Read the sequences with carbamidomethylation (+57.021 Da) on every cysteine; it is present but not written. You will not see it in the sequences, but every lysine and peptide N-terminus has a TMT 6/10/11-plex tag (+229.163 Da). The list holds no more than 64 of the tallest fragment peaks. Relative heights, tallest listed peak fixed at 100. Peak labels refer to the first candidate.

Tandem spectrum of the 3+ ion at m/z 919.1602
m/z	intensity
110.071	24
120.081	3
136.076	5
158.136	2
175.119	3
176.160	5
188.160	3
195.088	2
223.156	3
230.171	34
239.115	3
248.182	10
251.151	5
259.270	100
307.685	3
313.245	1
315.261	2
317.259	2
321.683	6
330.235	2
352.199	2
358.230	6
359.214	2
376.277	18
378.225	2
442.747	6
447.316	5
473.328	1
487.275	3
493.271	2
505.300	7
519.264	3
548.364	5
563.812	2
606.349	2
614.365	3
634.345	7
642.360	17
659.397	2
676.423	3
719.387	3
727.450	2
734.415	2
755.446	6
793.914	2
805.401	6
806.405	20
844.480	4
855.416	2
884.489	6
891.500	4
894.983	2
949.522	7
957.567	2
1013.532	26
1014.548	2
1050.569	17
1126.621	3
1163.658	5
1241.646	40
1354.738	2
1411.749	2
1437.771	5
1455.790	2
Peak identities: 376.28 y1, 447.32 y2, 548.36 y3, 676.42 y4, 949.52 y7, 1050.57 y8, 1163.66 y9, 358.23 b1, 505.30 b2, 642.36 b3, 321.68 b3(2+), 755.45 b4, 378.23 b4(2+), 884.49 b5, 442.75 b5(2+), 1013.53 b6, 1126.62 b7, 563.81 b7(2+), 1241.65 b8, 1354.74 b9, 1455.79 b10, 659.40 y4-17, 1437.77 b10-18, 719.39 b10-18(2+), 894.98 b13-18(2+), 330.24 a1, 614.37 a3, 727.45 a4, 223.16 int. HI-28, 239.12 int. TH, 251.15 int. HI, 352.20 int. LTH, 110.07 imm H, 120.08 imm F, 230.17 cleaved tag
Candidates, best first:
- QFHIEEIDLTHLTGSEQTAK, confident
Mods: only the fixed ones
Molecular formula: C116[13C]8H197N29[15N]2O39
Error: -0.2 ppm
Matched intensity: 58%
Backbone bonds with an ion: 17 of 19
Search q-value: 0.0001
Protein match: Surfactin synthase subunit 3 (srfAC, Q08787)
Location: 87-106
Neutral mass: 2754.459 Da

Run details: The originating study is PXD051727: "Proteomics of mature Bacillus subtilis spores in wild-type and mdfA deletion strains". Sample species: Bacillus subtilis PY79. Sample details: strain: PY79; material: mature spores; extract: high pH reversed-phase peptide fraction; fraction: 4. Proteolysis was carried out with trypsin. Mass spectrometer: Orbitrap Fusion.